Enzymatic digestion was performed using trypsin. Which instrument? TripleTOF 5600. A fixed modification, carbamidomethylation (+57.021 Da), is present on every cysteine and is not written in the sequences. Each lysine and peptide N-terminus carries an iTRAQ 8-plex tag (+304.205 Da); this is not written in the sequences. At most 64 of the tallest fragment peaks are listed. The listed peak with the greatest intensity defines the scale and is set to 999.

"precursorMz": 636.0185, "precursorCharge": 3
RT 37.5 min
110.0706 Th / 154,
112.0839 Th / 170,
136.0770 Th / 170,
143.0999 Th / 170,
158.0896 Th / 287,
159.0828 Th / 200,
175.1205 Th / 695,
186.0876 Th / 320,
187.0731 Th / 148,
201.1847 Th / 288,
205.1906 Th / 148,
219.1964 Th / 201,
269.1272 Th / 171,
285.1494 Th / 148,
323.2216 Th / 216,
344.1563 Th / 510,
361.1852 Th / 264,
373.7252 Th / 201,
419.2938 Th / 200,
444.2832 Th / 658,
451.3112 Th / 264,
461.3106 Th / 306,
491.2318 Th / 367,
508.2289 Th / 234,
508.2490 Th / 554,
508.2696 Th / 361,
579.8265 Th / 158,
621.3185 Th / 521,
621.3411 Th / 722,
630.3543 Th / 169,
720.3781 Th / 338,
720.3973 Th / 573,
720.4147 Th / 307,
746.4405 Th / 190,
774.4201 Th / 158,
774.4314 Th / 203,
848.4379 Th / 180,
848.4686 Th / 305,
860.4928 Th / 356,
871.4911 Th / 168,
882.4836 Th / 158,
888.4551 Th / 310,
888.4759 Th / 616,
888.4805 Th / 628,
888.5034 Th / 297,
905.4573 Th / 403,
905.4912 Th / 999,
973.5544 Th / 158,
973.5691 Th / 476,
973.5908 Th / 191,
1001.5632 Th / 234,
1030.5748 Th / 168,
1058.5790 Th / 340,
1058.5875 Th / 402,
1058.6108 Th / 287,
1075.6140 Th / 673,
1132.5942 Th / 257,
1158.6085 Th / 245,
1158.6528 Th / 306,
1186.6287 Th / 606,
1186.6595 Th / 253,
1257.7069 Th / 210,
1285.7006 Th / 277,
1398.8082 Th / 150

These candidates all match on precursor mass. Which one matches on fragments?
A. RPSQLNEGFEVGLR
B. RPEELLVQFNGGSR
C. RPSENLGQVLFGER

RPSENLGQVLFGER, labeled C. The matched b and y ions number 4 for A, 2 for B and 16 for C.

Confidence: firm
Peaks accounted for:
- y1-NH3, 158.0896
- y1, 175.1205
- internal GQ, 186.0876
- y3-NH3, 344.1563
- y3, 361.1852
- b1, 461.3106
- y4-NH3, 491.2318
- y4, 508.2490
- y5, 621.3411
- precursor-NH3^3, 630.3543
- y6, 720.3973
- a4, 746.4405
- b4, 774.4314
- y7, 848.4686
- y8-NH3, 888.4551
- b5, 888.4805
- y8, 905.4912
- a6, 973.5691
- b6, 1001.5632
- b7, 1058.5875
- y10, 1132.5942
- a8, 1158.6528
- b8, 1186.6595
- b9, 1285.7006
- b10, 1398.8082